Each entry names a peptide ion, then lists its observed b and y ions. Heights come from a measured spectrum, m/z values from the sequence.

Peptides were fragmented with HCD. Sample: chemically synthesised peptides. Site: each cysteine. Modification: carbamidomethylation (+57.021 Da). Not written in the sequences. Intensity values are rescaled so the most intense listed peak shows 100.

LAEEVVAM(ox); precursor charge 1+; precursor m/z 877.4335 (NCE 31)
166.053; 40% y1
185.128; 28% b2
237.090; 63% y2
314.171; 38% b3
336.159; 34% y3
435.227; 15% y4
443.214; 100% b4
542.282; 95% b5
564.270; 2% y5
641.350; 23% b6
712.388; 7% b7

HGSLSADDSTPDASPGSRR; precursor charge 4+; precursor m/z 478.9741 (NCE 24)
175.119; 2% y1
195.088; 1% b2
314.830; 24% y9+++
334.654; 2% b7++
348.512; 2% y10+++
365.701; 14% y7++
395.204; 6% b4
423.215; 5% y8++
435.683; 2% b9++
454.208; 3% y13+++
471.741; 100% y9++
482.236; 8% b5
522.265; 10% y10++
553.273; 8% b6
565.781; 13% y11++
623.295; 11% y12++
668.300; 6% b7
680.808; 8% y13++
716.327; 2% y14++
783.327; 7% b8
870.359; 4% b9
971.406; 3% b10

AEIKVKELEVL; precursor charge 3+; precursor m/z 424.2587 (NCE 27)
132.102; 100% y1
201.087; 56% b2
231.170; 12% y2
314.171; 7% b3
442.266; 6% b4
479.303; 2% y8++
520.803; 32% b9++
535.845; 3% y9++
541.334; 11% b5
570.337; 28% b10++
600.366; 4% y10++
669.429; 2% b6
798.472; 7% b7
911.556; 7% b8
1040.599; 11% b9

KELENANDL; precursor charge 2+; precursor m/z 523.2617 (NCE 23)
132.102; 39% y1
247.129; 54% y2
258.145; 6% b2
343.179; 4% b6++
361.172; 13% y3
371.229; 27% b3
400.201; 7% b7++
432.209; 7% y4
457.714; 53% b8++
500.271; 39% b4
546.252; 9% y5
614.314; 24% b5
675.294; 5% y6
685.352; 38% b6
788.378; 3% y7
799.394; 48% b7
914.421; 100% b8

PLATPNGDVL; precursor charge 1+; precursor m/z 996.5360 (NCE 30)
211.144; 11% b2
282.181; 17% b3
383.229; 22% b4
614.314; 100% y6
715.362; 15% y7
766.373; 16% b8
865.441; 6% b9

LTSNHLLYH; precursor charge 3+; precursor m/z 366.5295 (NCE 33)
156.077; 100% y1
215.139; 2% b2
319.140; 22% y2
341.687; 10% y5++
398.709; 2% y6++
432.224; 10% y3
442.225; 4% y7++
492.749; 3% y8++
545.308; 9% y4
553.273; 11% b5
666.357; 5% b6
682.367; 4% y5
796.410; 1% y6

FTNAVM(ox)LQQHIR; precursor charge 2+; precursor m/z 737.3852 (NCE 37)
175.119; 77% y1
249.123; 43% b2
288.203; 40% y2
363.166; 60% b3
425.262; 62% y3
434.203; 51% b4
471.253; 11% y7++
533.272; 9% b5
553.320; 66% y4
681.379; 79% y5
794.463; 100% y6
941.499; 62% y7
1040.567; 28% y8
1111.604; 9% y9
1225.647; 9% y10